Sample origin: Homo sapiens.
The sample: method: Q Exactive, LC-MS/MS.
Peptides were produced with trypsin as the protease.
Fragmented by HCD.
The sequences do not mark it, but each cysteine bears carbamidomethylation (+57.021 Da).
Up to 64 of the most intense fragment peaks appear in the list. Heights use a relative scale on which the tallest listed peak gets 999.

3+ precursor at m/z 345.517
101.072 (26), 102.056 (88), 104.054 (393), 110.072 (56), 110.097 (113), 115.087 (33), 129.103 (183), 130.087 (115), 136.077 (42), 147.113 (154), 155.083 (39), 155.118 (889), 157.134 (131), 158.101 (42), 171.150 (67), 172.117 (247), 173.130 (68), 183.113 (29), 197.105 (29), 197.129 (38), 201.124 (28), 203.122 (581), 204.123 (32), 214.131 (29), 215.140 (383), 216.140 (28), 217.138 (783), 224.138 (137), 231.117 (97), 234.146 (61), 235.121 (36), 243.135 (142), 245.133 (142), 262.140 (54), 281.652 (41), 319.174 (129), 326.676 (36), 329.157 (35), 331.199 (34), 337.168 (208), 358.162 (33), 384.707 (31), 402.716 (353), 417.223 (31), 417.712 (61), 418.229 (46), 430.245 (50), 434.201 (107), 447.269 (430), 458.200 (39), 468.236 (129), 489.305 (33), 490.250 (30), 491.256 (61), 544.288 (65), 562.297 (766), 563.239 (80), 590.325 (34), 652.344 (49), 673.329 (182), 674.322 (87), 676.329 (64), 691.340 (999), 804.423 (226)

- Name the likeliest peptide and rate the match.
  {"VMLEDGRSK": "very high"}

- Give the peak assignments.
  y6+ at 691.340, ML-CO internal at 217.138, y5+ at 562.297, a2+ at 203.122, y4+ at 447.269, M immonium at 104.054, LE-CO internal at 215.140, y7++ at 402.716, y7+ at 804.423, y6-H2O++ at 337.168, y1-H2O+ at 129.103, y6-H2O+ at 673.329, y1+ at 147.113, ML internal at 245.133, LE internal at 243.135, y4++ at 224.138, y8++ at 468.236, y1-NH3+ at 130.087, b2+ at 231.117, E immonium at 102.056, y5-H2O+ at 544.288, y2+ at 234.146, y4-NH3+ at 430.245, y5++ at 281.652, EDGR internal at 458.200, DGR internal at 329.157, LED internal at 358.162, a2+ iso1 at 204.123, GR internal at 214.131